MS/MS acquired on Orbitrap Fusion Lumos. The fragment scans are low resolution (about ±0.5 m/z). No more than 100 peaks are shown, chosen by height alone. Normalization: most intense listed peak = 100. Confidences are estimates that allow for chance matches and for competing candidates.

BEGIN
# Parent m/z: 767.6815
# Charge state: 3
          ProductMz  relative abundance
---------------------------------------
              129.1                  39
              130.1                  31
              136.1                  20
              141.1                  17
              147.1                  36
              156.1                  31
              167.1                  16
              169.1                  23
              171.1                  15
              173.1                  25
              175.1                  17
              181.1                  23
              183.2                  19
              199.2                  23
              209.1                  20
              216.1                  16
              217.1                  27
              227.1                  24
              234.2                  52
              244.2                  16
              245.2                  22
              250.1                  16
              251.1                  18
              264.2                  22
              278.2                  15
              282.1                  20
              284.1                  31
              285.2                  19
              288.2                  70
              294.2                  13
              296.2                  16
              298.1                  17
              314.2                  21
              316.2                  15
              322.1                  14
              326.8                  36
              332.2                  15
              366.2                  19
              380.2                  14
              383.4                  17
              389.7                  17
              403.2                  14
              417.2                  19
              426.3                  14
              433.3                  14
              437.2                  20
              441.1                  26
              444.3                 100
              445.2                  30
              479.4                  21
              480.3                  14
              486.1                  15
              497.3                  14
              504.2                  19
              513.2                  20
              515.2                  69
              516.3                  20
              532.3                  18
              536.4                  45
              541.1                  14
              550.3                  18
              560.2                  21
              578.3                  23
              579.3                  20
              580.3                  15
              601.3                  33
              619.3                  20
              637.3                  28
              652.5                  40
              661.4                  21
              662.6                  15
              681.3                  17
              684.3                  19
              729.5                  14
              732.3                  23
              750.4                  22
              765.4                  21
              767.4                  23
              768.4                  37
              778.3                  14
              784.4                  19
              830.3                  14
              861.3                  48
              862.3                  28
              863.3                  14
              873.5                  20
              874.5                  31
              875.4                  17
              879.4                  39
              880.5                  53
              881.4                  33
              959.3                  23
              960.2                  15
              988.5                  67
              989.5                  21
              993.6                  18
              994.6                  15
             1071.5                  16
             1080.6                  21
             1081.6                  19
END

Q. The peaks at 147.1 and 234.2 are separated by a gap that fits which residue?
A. The gap comes to 87.1. The residue that fits is serine (S), residue mass 87.0.

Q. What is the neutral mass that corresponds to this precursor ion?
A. Neutral mass: 2300.023 Da; formula: (m/z − 1.00728) × 3.

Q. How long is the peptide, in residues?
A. It contains 20 residues.

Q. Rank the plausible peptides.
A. ES(ph)PAHDMEPFSIDLHAPLSK
Estimated confidence: strong, 95%

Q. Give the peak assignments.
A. 129.1 -> y1-H2O+, 147.1 -> y1+, 216.1 -> y2-H2O+, 217.1 -> y2-NH3+, 234.2 -> y2+, 326.8 -> y6++, 426.3 -> y4-H2O+, 444.3 -> y4+, 445.2 -> y4+ isotope, 497.3 -> y5-H2O+ or y9++, 504.2 -> b5-H3PO4+, 515.2 -> y5+, 516.3 -> y5+ isotope, 652.5 -> y6+ or b17+++, 765.4 -> y7+, 879.4 -> b8-H3PO4+, 880.5 -> y8+, 881.4 -> y8+ isotope, 959.3 -> b8-H2O+, 960.2 -> b8-H2O+ isotope, 993.6 -> y9+, 1080.6 -> y10+

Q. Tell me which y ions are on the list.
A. y1, y2, y4, y5, y6, y7, y8, y9 and y10.

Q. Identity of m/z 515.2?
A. m/z 515.2 is due to y5+, that is, the last 5 residues (APLSK), charge 1+.

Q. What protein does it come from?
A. Endosomal/lysosomal proton channel TMEM175 (Tmem175, Q9CXY1), residues 236 to 255.

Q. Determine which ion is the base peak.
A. At m/z 444.3 the ion is y4+, which denotes the last 4 residues (PLSK), charge 1+.